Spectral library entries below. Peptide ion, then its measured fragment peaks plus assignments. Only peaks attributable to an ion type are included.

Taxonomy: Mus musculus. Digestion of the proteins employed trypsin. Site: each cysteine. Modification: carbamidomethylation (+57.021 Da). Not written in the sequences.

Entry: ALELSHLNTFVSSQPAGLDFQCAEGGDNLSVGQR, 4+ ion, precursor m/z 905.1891
101.071 | 222 immonium Q
120.081 | 805 immonium F
133.043 | 148 immonium C(cam)
157.133 | 162 a2
175.071 | 154 internal-SS
175.119 | 288 y1
185.128 | 161 b2
216.098 | 159 internal-NT
226.118 | 224 internal-QP
360.198 | 693 y3
454.230 | 408 internal-PAGLD
459.269 | 273 y4
546.298 | 751 y5
563.798 | 130 b10^2
613.329 | 129 b11^2
659.377 | 206 y6
764.440 | 219 b7
773.431 | 352 y7
878.473 | 204 b8
888.458 | 165 y8
945.477 | 361 y9
961.512 | 163 b9-H2O
979.520 | 368 b9
1002.496 | 1000 y10
1045.977 | 489 y20^2
1108.575 | 255 b10-H2O
1126.591 | 524 b10
1131.539 | 486 y11
1202.577 | 350 y12
1225.657 | 537 b11
1362.615 | 282 y13
1509.762 | 123 b14-H2O
1527.796 | 238 b14
Estimated probability: 99%